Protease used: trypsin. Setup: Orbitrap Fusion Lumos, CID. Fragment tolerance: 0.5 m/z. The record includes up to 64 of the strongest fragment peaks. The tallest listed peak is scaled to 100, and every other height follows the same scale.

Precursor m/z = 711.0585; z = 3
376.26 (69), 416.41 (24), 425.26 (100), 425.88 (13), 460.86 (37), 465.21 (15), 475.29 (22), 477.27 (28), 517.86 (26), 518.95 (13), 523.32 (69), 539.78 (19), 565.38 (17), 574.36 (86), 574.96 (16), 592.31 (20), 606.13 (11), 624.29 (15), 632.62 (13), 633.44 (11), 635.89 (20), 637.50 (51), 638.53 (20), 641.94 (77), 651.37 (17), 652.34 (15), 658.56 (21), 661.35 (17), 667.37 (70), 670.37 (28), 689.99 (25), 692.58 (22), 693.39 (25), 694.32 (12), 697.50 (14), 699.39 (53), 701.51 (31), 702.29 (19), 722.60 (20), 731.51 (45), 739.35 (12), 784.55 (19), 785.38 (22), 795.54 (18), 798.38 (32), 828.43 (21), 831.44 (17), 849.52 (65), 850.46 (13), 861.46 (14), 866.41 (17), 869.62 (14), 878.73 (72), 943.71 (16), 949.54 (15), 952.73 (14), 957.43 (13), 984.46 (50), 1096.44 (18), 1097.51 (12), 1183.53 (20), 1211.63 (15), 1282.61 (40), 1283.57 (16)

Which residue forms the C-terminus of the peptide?
K (lysine).

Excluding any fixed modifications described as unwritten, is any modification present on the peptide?
Yes, this peptide has a TMT 6/10/11-plex tag on K17.

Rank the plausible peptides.
1. VQLDTIQGELNAPTQFK(+229.16) - 99%

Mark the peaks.
376.26 [y1] | 425.26 [y5++] | 460.86 [y6++] | 517.86 [y7++] | 523.32 [y2] | 574.36 [y8++] | 641.94 [b12++] | 651.37 [y3] | 667.37 [y10++] | 670.37 [b6] | 731.51 [y11++] | 798.38 [b7] | 831.44 [y5-H2O] | 849.52 [y5] | 850.46 [y5 M+1] | 869.62 [b16-H2O++] | 878.73 [b16++] | 952.73 [y15++] | 984.46 [b9] | 1211.63 [b11] | 1282.61 [b12] | 1283.57 [b12 M+1]